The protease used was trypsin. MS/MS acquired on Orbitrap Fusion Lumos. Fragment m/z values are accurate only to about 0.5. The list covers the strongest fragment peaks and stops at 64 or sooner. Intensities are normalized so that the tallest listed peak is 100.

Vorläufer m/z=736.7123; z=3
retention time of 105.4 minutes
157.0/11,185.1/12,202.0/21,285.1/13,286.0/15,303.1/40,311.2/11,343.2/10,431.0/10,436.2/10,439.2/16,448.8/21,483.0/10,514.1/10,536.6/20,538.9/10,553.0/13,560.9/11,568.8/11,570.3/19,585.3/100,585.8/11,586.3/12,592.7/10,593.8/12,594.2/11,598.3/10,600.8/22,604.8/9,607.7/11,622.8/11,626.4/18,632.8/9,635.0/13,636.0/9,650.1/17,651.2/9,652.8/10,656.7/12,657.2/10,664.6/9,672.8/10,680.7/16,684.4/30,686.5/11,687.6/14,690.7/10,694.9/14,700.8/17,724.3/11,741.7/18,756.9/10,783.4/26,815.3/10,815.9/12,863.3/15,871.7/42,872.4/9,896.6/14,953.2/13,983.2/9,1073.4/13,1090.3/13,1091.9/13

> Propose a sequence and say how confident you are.
* SNTYLM(ox)EVDNELVVPVNKK (confidence 0.99)

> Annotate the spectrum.
585.3 = y5 | 871.7 = y15²⁺ | 303.1 = b3 | 684.4 = y6 | 783.4 = y7 | 448.8 = y8²⁺ | 202.0 = b2 | 570.3 = y10²⁺ | 896.6 = y8 | 285.1 = b3-H2O | 815.9 = y14²⁺ | 656.7 = b11²⁺ | 592.7 = b10²⁺

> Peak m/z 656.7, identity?
The annotation at m/z 656.7 is b11²⁺, which stands for the first 11 residues (SNTYLMEVDNE), charge 2+.

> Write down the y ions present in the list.
y5, y6, y7, y8, y10, y14 and y15.